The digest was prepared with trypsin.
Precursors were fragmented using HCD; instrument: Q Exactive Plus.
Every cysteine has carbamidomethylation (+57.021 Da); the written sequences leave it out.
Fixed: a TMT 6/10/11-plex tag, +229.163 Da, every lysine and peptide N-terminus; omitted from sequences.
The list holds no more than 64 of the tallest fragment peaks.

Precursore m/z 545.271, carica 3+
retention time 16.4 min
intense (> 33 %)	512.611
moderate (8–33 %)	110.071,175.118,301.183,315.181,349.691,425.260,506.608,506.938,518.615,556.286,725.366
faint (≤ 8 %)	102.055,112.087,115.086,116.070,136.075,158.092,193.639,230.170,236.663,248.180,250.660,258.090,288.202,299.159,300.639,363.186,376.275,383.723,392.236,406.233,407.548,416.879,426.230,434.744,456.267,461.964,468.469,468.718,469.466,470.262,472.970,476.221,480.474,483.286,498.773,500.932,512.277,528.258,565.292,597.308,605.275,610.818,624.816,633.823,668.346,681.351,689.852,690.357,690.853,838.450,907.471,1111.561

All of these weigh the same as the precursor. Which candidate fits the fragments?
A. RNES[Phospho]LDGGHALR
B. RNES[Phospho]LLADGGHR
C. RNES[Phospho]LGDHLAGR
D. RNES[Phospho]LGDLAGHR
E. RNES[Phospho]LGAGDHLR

E, peptide RNES[Phospho]LGAGDHLR.

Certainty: 0.99
Ions assigned:
102.06: immonium E
110.07: immonium H
112.09: immonium R-NH3
158.09: y1-NH3
175.12: y1
193.64: b1^2
230.17: tag ion
250.66: b2^2
288.20: y2
299.16: y5^2
315.18: b3^2
349.69: b4-H3PO4^2
363.19: y7^2
406.23: b5-H3PO4^2
425.26: y3
434.74: b6-H3PO4^2
470.26: b7-H3PO4^2
483.29: b2-NH3
498.77: b8-H3PO4^2
512.61: prec-H3PO4^3
556.29: b9-H3PO4^2
597.31: y5
605.28: b9^2
624.82: b10-H3PO4^2
668.35: y6
725.37: y7
838.45: y8
907.47: y9-H3PO4
1111.56: b9-H3PO4